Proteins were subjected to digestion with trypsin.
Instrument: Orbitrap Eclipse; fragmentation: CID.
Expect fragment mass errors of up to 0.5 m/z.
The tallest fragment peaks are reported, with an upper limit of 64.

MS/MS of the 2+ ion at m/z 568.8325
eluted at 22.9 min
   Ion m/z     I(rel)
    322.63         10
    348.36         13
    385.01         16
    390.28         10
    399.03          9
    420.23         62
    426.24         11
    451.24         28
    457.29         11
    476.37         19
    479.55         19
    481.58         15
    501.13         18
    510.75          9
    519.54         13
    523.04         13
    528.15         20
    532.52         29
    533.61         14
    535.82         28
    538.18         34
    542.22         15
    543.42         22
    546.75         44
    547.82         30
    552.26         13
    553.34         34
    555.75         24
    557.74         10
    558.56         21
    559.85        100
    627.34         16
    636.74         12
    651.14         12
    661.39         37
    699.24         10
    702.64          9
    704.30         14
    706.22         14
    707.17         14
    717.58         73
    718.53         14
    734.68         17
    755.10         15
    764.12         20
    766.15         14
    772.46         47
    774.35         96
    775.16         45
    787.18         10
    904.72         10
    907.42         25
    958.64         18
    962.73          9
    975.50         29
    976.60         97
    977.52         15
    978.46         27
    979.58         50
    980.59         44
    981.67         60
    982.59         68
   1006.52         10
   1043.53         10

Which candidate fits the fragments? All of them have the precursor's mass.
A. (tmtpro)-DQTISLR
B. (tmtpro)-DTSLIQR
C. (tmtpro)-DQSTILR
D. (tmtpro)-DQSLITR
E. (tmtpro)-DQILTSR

Answer: E
Matches among the b and y ions: 4 for A, 3 for B, 4 for C, 4 for D and 7 for E.

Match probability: 90%
Labelled peaks: b(1) (420.23) | y(4) (476.37) | parent-H2O^2 (559.85) | b(3) (661.39) | y(6) (717.58) | y(6)+i (718.53) | b(4) (774.35) | b(4)+i (775.16) | b(6) (962.73)